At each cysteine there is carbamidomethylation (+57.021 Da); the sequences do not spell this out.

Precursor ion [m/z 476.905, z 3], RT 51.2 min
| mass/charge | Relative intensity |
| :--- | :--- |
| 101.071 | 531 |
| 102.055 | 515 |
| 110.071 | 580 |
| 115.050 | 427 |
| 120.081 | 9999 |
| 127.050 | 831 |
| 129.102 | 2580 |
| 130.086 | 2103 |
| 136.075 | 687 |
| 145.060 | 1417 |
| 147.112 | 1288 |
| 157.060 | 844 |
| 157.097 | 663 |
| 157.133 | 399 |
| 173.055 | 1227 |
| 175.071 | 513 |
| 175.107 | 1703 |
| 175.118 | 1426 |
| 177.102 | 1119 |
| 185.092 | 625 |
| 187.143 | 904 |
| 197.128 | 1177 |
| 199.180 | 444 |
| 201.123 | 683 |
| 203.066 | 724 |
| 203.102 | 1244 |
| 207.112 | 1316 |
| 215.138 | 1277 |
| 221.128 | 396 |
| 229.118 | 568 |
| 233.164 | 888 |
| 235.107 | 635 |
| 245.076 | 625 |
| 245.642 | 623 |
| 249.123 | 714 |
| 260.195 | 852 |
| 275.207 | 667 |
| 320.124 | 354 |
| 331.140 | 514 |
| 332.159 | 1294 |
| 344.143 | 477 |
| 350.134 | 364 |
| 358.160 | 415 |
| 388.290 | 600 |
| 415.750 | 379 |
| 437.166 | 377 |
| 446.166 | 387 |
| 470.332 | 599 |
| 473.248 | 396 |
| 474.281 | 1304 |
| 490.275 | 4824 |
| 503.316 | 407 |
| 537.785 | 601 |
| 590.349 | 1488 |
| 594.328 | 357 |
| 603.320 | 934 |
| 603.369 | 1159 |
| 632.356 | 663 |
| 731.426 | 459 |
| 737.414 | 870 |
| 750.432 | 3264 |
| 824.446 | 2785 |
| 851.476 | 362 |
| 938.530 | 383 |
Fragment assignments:
147.112  y1
275.207  y2
388.290  y3
503.316  y4
590.349  y5
737.414  y6
824.446  y7
173.055  b2
129.102  y1-H2O
130.086  y1-NH3
145.060  a2
320.124  DGF internal
350.134  FSD internal
437.166  SFSD internal
120.081  imm F
Interpretation: DGDGFISFSDLKK [99%]
PTMs: none
Chemical formula: C64H97N15O22
Monoisotopic mass: 1427.6933 Da
Bonds covered: 8 of 12
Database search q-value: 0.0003

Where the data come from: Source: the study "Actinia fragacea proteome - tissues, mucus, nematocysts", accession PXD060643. Sample: Actinia fragacea. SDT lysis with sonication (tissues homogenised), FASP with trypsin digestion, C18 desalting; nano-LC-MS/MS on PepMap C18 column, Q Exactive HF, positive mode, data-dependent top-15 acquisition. The sample: extract: SDT buffer protein extract, trypsin digest. The digest was prepared with trypsin. The mass spectrometer used for acquisition was Q Exactive HF.